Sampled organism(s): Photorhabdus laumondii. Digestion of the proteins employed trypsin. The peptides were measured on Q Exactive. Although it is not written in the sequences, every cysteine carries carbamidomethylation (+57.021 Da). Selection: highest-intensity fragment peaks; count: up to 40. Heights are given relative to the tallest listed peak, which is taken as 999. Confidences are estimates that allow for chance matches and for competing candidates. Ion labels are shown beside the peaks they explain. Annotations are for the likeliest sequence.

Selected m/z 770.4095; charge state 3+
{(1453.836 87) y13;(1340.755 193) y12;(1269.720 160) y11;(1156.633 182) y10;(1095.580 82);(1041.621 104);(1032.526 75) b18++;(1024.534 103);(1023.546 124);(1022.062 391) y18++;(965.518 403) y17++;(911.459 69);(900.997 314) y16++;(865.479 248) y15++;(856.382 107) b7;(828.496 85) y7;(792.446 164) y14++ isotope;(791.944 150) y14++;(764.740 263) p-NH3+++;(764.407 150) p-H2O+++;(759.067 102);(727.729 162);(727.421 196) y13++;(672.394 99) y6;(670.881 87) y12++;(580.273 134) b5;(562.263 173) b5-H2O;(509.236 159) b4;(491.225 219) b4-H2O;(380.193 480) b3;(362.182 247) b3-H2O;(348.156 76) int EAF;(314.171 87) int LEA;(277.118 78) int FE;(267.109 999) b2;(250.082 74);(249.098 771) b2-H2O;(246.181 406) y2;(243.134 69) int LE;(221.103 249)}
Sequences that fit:
  EHLEAFELALDNVRPTVEVK (firm)
Modifications: none
Chemical formula: C103H165N27O33
Calculated monoisotopic mass: 2308.2063 Da
Error: +0.2 ppm
Intensity explained: 87%
Bond coverage: 12 of 19
Organism: Photorhabdus laumondii
Precursor neutral mass: 2308.207 Da